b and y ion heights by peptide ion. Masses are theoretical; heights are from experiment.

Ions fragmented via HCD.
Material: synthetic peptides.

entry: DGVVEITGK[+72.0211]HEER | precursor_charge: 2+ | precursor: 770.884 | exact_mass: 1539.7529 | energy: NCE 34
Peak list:
173.056 (rel. 96) "b2"
175.119 (rel. 223) "y1"
272.124 (rel. 788) "b3"
304.162 (rel. 148) "y2"
371.193 (rel. 173) "b4"
414.204 (rel. 33) "y6 2+"
433.204 (rel. 86) "y3"
464.728 (rel. 92) "y7 2+"
486.256 (rel. 22) "b9 2+"
500.235 (rel. 191) "b5"
521.270 (rel. 69) "y8 2+"
570.263 (rel. 221) "y4"
585.791 (rel. 78) "y9 2+"
613.319 (rel. 19) "b6"
635.325 (rel. 131) "y10 2+"
827.401 (rel. 542) "y6"
928.448 (rel. 999) "y7"
1041.532 (rel. 626) "y8"
1170.575 (rel. 901) "y9"
1269.643 (rel. 397) "y10"

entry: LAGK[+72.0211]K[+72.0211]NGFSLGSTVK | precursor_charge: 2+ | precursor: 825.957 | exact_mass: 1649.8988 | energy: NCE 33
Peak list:
147.113 (rel. 162) "y1"
185.128 (rel. 229) "b2"
242.150 (rel. 52) "b3"
246.181 (rel. 116) "y2"
346.203 (rel. 45) "y7 2+"
347.229 (rel. 137) "y3"
434.261 (rel. 141) "y4"
442.266 (rel. 180) "b4"
491.282 (rel. 396) "y5"
604.366 (rel. 158) "y6"
605.327 (rel. 37) "y11 2+"
642.382 (rel. 58) "b5"
691.398 (rel. 387) "y7"
705.385 (rel. 65) "y12 2+"
756.425 (rel. 22) "b6"
838.467 (rel. 176) "y8"
895.488 (rel. 545) "y9"
1009.531 (rel. 999) "y10"
1047.547 (rel. 25) "b9"
1209.647 (rel. 828) "y11"
1466.785 (rel. 191) "y13"
1537.822 (rel. 28) "y14"

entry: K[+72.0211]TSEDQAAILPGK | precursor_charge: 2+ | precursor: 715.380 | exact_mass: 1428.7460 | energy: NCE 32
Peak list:
147.113 (rel. 99) "y1"
204.134 (rel. 307) "y2"
301.187 (rel. 999) "y3"
302.171 (rel. 398) "b2"
414.271 (rel. 458) "y4"
416.688 (rel. 26) "b7 2+"
508.748 (rel. 7) "b9 2+"
527.355 (rel. 13) "y5"
598.392 (rel. 63) "y6"
633.273 (rel. 124) "b5"
642.328 (rel. 58) "b12 2+"
669.429 (rel. 33) "y7"
761.331 (rel. 7) "b6"
797.488 (rel. 41) "y8"
832.368 (rel. 33) "b7"
903.405 (rel. 32) "b8"
912.515 (rel. 26) "y9"
1016.490 (rel. 27) "b9"
1041.557 (rel. 84) "y10"
1128.589 (rel. 139) "y11"
1129.573 (rel. 157) "b10"
1229.637 (rel. 47) "y12"

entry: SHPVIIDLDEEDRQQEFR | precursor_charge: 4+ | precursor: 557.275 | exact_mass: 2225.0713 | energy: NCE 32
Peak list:
175.119 (rel. 268) "y1"
211.113 (rel. 29) "b4 2+"
225.098 (rel. 374) "b2"
226.119 (rel. 21) "y3 2+"
267.655 (rel. 5) "b5 2+"
322.151 (rel. 46) "b3"
322.187 (rel. 186) "y2"
412.858 (rel. 57) "y9 3+"
421.219 (rel. 331) "b4"
432.228 (rel. 334) "y6 2+"
451.230 (rel. 136) "y3"
489.741 (rel. 123) "y7 2+"
534.303 (rel. 761) "b5"
554.263 (rel. 275) "y8 2+"
579.289 (rel. 12) "y4"
618.784 (rel. 612) "y9 2+"
647.388 (rel. 114) "b6"
676.297 (rel. 999) "y10 2+"
707.347 (rel. 75) "y5"
732.839 (rel. 520) "y11 2+"
762.414 (rel. 392) "b7"
790.353 (rel. 807) "y12 2+"
846.895 (rel. 23) "y13 2+"
1001.497 (rel. 33) "y16 2+"

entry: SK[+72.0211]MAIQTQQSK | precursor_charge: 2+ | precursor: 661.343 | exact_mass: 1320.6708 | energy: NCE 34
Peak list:
147.113 (rel. 57) "y1"
234.145 (rel. 85) "y2"
288.155 (rel. 999) "b2"
362.203 (rel. 145) "y3"
416.730 (rel. 10) "y7 2+"
419.196 (rel. 397) "b3"
490.233 (rel. 159) "b4"
490.262 (rel. 80) "y4"
591.310 (rel. 317) "y5"
603.317 (rel. 34) "b5"
617.827 (rel. 9) "y10 2+"
719.368 (rel. 339) "y6"
832.452 (rel. 362) "y7"
903.489 (rel. 566) "y8"
960.482 (rel. 7) "b8"
1034.530 (rel. 819) "y9"

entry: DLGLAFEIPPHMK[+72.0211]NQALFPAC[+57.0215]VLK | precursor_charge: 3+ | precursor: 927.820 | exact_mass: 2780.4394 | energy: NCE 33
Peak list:
147.113 (rel. 186) "y1"
229.118 (rel. 452) "b2"
260.197 (rel. 186) "y2"
286.140 (rel. 999) "b3"
359.265 (rel. 61) "y3"
399.224 (rel. 175) "b4"
470.261 (rel. 141) "b5"
617.329 (rel. 39) "b6"
746.372 (rel. 76) "b7"